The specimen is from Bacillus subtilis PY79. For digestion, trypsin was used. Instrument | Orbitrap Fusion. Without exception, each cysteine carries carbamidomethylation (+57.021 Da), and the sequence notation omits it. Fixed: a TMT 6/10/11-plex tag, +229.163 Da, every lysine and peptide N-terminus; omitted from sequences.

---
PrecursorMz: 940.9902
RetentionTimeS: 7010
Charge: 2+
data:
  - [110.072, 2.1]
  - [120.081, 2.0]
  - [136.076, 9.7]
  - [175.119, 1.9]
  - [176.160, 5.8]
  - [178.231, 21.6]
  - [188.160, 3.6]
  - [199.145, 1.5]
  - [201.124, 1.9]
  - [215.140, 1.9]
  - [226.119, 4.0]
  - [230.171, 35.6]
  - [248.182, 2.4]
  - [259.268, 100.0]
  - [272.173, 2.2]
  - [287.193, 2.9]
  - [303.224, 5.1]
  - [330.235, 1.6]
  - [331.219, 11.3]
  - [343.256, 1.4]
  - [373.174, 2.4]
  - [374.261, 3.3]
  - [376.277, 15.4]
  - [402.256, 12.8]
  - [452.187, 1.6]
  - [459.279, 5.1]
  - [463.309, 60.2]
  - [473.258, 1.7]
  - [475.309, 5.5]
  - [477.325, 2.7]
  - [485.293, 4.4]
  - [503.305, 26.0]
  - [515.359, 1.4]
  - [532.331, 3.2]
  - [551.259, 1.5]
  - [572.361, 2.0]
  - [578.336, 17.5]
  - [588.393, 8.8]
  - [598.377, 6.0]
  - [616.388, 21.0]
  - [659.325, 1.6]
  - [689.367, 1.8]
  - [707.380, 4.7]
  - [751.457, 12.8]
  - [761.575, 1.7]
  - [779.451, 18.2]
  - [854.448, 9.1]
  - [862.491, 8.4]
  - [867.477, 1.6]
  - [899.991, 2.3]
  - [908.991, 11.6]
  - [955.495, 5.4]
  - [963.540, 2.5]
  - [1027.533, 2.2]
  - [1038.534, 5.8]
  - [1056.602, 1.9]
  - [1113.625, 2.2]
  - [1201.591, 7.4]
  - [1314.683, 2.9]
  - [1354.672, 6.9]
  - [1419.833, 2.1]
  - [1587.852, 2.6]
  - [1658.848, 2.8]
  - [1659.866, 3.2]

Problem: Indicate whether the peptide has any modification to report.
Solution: Yes, it bears oxidation on M6 and deamidation on N10.

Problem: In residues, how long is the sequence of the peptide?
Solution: Residue count: 12.

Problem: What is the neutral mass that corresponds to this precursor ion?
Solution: Evaluating 2 × (m/z − 1.00728) gives 1879.966 Da.

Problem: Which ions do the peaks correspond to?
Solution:
| m/z | ion |
|---|---|
| 376.277 | y1 +K |
| 463.309 | y2 +S |
| 578.336 | y3 +N(deam) |
| 707.380 | y4 +E |
| 854.448 | y5 +F |
| 955.495 | y6 +T |
| 331.219 | b1 +T |
| 402.256 | b2 +A |
| 503.305 | b3 +T |
| 616.388 | b4 +I |
| 779.451 | b5 +Y |
| 1027.533 | b7 +M(ox)T |
| 689.367 | y4-18 |
| 1038.534 | y7-64 |
| 1201.591 | y8-64 |
| 1314.683 | y9-64 |
| 485.293 | b3-18 |
| 598.377 | b4-18 |
| 862.491 | b6-64 |
| 963.540 | b7-64 |
| 1354.672 | b10-64 |
| 303.224 | a1 |
| 374.261 | a2 |
| 475.309 | a3 |
| 588.393 | a4 |
| 751.457 | a5 |
| 908.991 | prec-64^2 |
| 215.140 | int. TI |
| 120.081 | imm(F) |
| 136.076 | imm(Y) |
| 230.171 | tag ion |

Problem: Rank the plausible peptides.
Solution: TATIYM(ox)TFEN(deam)SK
Conf.: 99%

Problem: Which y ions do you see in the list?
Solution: y1, y2, y3, y4, y5 and y6.

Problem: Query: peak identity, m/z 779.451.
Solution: m/z 779.451 is identified as b5, representing the first 5 residues (TATIY), charge 1+.

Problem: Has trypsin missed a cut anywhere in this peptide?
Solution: There are none.